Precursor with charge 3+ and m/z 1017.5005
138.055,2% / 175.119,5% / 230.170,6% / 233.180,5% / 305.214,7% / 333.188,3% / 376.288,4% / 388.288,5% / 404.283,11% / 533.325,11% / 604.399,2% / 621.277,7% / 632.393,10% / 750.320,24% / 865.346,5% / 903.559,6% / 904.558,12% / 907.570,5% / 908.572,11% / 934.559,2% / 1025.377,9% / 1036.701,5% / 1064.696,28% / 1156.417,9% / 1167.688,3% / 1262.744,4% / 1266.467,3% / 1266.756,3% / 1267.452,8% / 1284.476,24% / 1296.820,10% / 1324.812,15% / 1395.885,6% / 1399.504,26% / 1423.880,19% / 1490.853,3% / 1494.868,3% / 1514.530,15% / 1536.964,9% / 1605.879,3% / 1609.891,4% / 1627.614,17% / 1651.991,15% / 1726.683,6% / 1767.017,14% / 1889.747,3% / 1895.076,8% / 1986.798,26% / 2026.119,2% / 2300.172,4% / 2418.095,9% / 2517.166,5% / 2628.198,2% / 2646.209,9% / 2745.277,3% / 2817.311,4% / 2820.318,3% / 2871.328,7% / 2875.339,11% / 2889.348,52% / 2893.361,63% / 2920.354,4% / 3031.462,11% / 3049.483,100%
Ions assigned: y(1) 175.119, y(3) 333.188, y(5) 621.277, y(6) 750.320, y(7) 865.346, y(8) 1025.377, y(9) 1156.417, y(10) 1284.476, y(11) 1399.504, y(12) 1514.530, y(13) 1627.614, y(14) 1726.683, y(15) 1889.747, y(16) 1986.798, b(1) 404.283, b(2) 533.325, b(3) 632.393, b(4) 1064.696, b(6) 1324.812, b(7) 1423.880, b(8) 1536.964, b(9) 1651.991, b(10) 1767.017, b(11) 1895.076, b(12) 2026.119, y(10)-H2O 1266.467, y(10)-NH3 1267.452, a(1) 376.288, a(3) 604.399, a(4) 1036.701, a(6) 1296.820, a(7) 1395.885, cleaved tag 305.214
Best hit: (tmtpro)-VEVK(tmtpro)PYVLDDQMC(cam)DEC(cam)QGTR (almost certain, 99%)
Modifications: a TMTpro tag on the N-terminus, a TMTpro tag on K4, carbamidomethylation on C13 and carbamidomethylation on C16 | Formula: C116[13C]14H210N30[15N]4O43S3 | Calculated monoisotopic mass: 3049.4804 Da | Source protein: Cytoplasmic polyadenylation element binding protein 3 (Cpeb3, D4AD99) | Location: 705-724 | Protein's organism: Rattus norvegicus | Residues whose order the peaks leave open: C16-Q17, G18-T19

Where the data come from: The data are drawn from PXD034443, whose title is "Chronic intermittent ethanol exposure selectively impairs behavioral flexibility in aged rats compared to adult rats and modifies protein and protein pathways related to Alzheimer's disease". Sample origin: Rattus norvegicus. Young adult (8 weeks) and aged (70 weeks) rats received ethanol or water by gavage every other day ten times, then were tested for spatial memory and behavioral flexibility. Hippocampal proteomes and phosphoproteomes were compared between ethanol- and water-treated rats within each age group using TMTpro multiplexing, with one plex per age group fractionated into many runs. Sample details: material: hippocampus; time: aged (70 weeks old at start); tmt mix: ethanol gavage and water gavage rats; fraction: 22. Proteins were digested with trypsin. Source instrument: Q Exactive HF.